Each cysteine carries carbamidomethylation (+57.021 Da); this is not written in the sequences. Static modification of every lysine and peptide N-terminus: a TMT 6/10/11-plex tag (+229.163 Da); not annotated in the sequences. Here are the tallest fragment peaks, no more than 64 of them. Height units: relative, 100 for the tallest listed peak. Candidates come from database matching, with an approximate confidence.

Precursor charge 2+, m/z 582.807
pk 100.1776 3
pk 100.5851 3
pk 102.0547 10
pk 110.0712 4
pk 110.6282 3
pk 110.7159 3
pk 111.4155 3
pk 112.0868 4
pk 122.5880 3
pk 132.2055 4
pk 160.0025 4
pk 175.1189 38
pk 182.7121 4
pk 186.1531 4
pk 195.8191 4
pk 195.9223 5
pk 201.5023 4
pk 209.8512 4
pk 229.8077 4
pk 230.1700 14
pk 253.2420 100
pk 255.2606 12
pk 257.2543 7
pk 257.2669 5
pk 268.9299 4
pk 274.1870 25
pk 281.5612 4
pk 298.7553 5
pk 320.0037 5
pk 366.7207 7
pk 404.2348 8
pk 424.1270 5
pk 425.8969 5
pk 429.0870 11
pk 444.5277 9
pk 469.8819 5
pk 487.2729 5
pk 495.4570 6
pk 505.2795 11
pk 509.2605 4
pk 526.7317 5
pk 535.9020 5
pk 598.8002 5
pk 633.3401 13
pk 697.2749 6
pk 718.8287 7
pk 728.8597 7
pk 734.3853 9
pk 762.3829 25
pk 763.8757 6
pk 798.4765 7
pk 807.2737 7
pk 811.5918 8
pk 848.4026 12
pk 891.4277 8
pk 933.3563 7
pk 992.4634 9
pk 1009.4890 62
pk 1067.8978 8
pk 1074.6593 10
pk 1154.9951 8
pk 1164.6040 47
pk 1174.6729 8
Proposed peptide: SSTQEEVR [99%]
Formula: C44[13C]4H82N13[15N]O19 | Calculated mass: 1163.5985 Da | Matched intensity: 35% | Cleavages seen: 7 of 7 | Source protein: Cofilin 2 (muscle) (A0A3Q2CLJ7) | Position in protein: 23-30 | Species: Cyprinodon variegatus | Order not shown by the fragments: none
Fragment annotation:
* 102.0547 = immonium E
* 112.0868 = immonium R-NH3
* 175.1189 = y1
* 230.1700 = tag ion
* 274.1870 = y2
* 404.2348 = b2
* 487.2729 = b3-H2O
* 505.2795 = b3
* 633.3401 = b4
* 734.3853 = a5
* 762.3829 = b5
* 848.4026 = y7
* 891.4277 = b6
* 1164.6040 = prec

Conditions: The sample was prepared from Cyprinodon variegatus. Protein digestion was performed with trypsin. The data come from LTQ Orbitrap Elite.